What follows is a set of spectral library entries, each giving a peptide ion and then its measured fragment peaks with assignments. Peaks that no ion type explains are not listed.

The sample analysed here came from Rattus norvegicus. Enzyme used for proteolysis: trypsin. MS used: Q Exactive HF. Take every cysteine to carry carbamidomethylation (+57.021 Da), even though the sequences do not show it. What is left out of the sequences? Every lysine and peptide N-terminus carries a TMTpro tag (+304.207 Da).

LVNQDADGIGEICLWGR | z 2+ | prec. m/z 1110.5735
159.092 : 13 [imm W]
175.119 : 36 [y1]
232.140 : 27 [y2]
274.122 : 11 [int. IC]
305.214 : 61 [cleaved tag]
390.304 : 74 [a1]
401.193 : 16 [y3-NH3]
418.220 : 31 [y3]
418.298 : 231 [b1]
489.372 : 17 [a2]
517.367 : 129 [b2]
531.304 : 25 [y4]
631.410 : 60 [b3]
674.307 : 11 [y5-NH3]
691.334 : 47 [y5]
731.474 : 12 [a4]
759.468 : 42 [b4]
804.418 : 84 [y6]
874.495 : 125 [b5]
933.462 : 16 [y7]
945.532 : 35 [b6]
990.482 : 96 [y8]
1043.536 : 14 [b7-NH3]
1060.559 : 138 [b7]
1102.067 : 59 [precursor-NH3^2]
1102.563 : 134 [precursor-NH3^2 iso1]
1117.581 : 66 [b8]
1143.566 : 17 [y10-NH3]
1160.588 : 616 [y10]
1202.669 : 21 [a9]
1230.665 : 66 [b9]
1258.597 : 19 [y11-NH3]
1275.615 : 54 [y11]
1287.688 : 19 [b10]
1346.652 : 282 [y12]
1416.730 : 37 [b11]
1444.659 : 15 [y13-NH3]
1461.680 : 72 [y13]
1529.818 : 18 [b12]
1572.716 : 25 [y14-NH3]
1589.738 : 38 [y14]
1686.757 : 21 [y15-NH3]
1689.842 : 10 [b13]
1703.781 : 125 [y15]
1802.847 : 102 [y16]
2220.139 : 999 [precursor]
Chance of being right: 99%

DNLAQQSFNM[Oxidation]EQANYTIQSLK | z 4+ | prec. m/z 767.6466
120.081 : 205 [imm F]
136.076 : 262 [imm Y]
198.087 : 89 [int. QS-H2O]
200.103 : 72 [int. AQ]
216.098 : 51 [int. QS]
257.124 : 52 [int. QQ]
305.215 : 102 [cleaved tag]
420.242 : 76 [b1]
451.320 : 941 [y1]
534.285 : 405 [b2]
564.405 : 383 [y2]
619.374 : 127 [a3]
647.369 : 728 [b3]
651.437 : 655 [y3]
690.412 : 57 [a4]
718.406 : 999 [b4]
761.485 : 184 [y4-H2O]
762.470 : 197 [y4-NH3]
779.495 : 443 [y4]
846.465 : 557 [b5]
892.580 : 139 [y5]
974.524 : 283 [b6]
993.627 : 84 [y6]
1043.541 : 174 [b7-H2O]
1061.556 : 214 [b7]
1190.612 : 91 [b8-H2O]
1208.625 : 112 [b8]
1322.662 : 82 [b9]
1405.703 : 45 [b10-CH4SO]
1451.686 : 62 [b10-H2O]
1469.702 : 132 [b10]
1797.841 : 71 [b13]
2074.952 : 54 [b15]
Chance of being right: 99%

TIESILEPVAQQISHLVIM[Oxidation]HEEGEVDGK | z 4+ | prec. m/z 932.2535
110.071 : 160 [imm H]
169.134 : 100 [int. PV-CO]
197.128 : 88 [int. PV]
268.166 : 90 [int. PVA]
305.214 : 72 [cleaved tag]
451.320 : 214 [y1]
508.342 : 392 [y2]
519.346 : 72 [b2]
623.369 : 347 [y3]
648.389 : 156 [b3]
717.411 : 240 [b4-H2O]
722.437 : 227 [y4]
735.421 : 481 [b4]
820.513 : 125 [a5]
830.495 : 256 [b5-H2O]
848.505 : 710 [b5]
908.501 : 264 [y6]
961.590 : 479 [b6]
1037.545 : 233 [y7]
1090.632 : 999 [b7]
1166.588 : 134 [y8]
1303.645 : 206 [y9]
1386.684 : 86 [y10-CH4SO]
1450.681 : 78 [y10]
1499.766 : 67 [y11-CH4SO]
1563.765 : 70 [y11]
1598.837 : 102 [y12-CH4SO]
1912.976 : 80 [y14]
1933.075 : 69 [b15-H2O]
1936.013 : 119 [y15-CH4SO]
2000.009 : 187 [y15]
2049.095 : 72 [y16-CH4SO]
2064.171 : 160 [b16]
2113.093 : 110 [y16]
2163.236 : 226 [b17]
2223.129 : 66 [y17-H2O]
2276.324 : 159 [b18]
2352.183 : 87 [y18-NH3]
2369.211 : 70 [y18]
2376.247 : 123 [y19-CH4SO]
2423.366 : 138 [b19]
2440.246 : 206 [y19]
2572.368 : 91 [y21-CH4SO]
2618.360 : 117 [y21-H2O]
2636.369 : 465 [y21]
2689.458 : 95 [b21]
2765.412 : 74 [y22]
2818.497 : 80 [b22]
3004.562 : 161 [b24]
3725.979 : 129 [precursor]
Chance of being right: 98%

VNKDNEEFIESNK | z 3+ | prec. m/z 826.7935
305.214 : 117 [cleaved tag]
376.288 : 50 [a1]
404.282 : 115 [b1]
451.319 : 126 [y1]
518.326 : 36 [b2]
565.362 : 107 [y2]
652.395 : 280 [y3]
763.424 : 51 [y4-H2O]
781.437 : 326 [y4]
894.521 : 153 [y5]
950.626 : 39 [b3]
1041.590 : 122 [y6]
1065.654 : 237 [b4]
1170.632 : 67 [y7]
1179.696 : 67 [b5]
1280.743 : 44 [a6]
1281.660 : 99 [y8-H2O]
1299.675 : 31 [y8]
1308.739 : 147 [b6]
1395.702 : 32 [y9-H2O]
1409.787 : 92 [a7]
1413.717 : 100 [y9]
1437.782 : 460 [b7]
1528.746 : 28 [y10]
1556.855 : 166 [a8]
1567.827 : 38 [b8-NH3]
1584.850 : 490 [b8]
1669.940 : 43 [a9]
1697.933 : 204 [b9]
1826.976 : 184 [b10]
1914.010 : 44 [b11]
2028.043 : 69 [b12]
2075.087 : 95 [y12]
2478.363 : 999 [precursor]
Chance of being right: 99%